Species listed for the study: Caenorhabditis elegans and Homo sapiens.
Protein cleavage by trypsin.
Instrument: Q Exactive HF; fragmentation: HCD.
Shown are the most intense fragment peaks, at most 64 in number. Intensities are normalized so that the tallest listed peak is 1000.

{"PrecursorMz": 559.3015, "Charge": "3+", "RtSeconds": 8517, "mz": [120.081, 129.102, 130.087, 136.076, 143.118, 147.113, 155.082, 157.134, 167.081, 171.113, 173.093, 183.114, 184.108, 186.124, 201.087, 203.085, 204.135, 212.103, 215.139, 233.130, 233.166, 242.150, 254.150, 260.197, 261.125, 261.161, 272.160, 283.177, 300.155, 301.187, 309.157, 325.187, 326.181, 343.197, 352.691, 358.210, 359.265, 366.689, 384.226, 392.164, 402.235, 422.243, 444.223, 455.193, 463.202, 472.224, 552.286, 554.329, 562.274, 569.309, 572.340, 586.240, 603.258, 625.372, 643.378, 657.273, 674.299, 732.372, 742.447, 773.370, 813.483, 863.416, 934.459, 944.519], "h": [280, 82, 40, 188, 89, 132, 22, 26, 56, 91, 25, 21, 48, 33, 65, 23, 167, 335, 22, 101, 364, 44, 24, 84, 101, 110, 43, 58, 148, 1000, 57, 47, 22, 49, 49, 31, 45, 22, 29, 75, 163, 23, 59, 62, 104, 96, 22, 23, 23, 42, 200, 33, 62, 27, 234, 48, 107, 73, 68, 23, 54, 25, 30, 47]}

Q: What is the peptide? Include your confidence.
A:
1. IFPNPYMAVAGLTPGK (0.99)

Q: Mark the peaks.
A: 147.113 (y1+), 204.135 (y2+), 301.187 (y3+), 402.235 (y4+), 572.340 (y6+), 643.378 (y7+), 742.447 (y8+), 813.483 (y9+), 944.519 (y10+), 261.161 (b2+), 358.210 (b3+), 569.309 (b5+), 732.372 (b6+), 863.416 (b7+), 934.459 (b8+), 129.102 (y1-H2O+), 130.087 (y1-NH3+), 186.124 (y2-H2O+), 283.177 (y3-H2O+), 384.226 (y4-H2O+), 554.329 (y6-H2O+), 625.372 (y7-H2O+), 552.286 (b5-NH3+), 233.166 (a2+), 143.118 (internal-AV-CO), 155.082 (internal-PG), 171.113 (internal-AV), 184.108 (internal-PN-CO), 203.085 (internal-MA), 212.103 (internal-PN), 215.139 (internal-LT), 233.130 (internal-PY-CO), 242.150 (internal-AVA), 254.150 (internal-GLT-H2O), 261.125 (internal-PY), 272.160 (internal-GLT), 309.157 (internal-PNP), 343.197 (internal-AGLT), 392.164 (internal-PYM), 463.202 (internal-PYMA), 562.274 (internal-PYMAV), 603.258 (internal-PNPYM), 674.299 (internal-PNPYMA), 120.081 (imm. F), 136.076 (imm. Y)

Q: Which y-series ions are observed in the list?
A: y1, y2, y3, y4, y6, y7, y8, y9 and y10.

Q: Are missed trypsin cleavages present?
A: No.

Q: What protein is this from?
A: Galectin (lec-5, G5EFI4, Caenorhabditis elegans), residues 181 to 196.

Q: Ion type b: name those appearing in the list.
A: b2, b3, b5, b6, b7 and b8.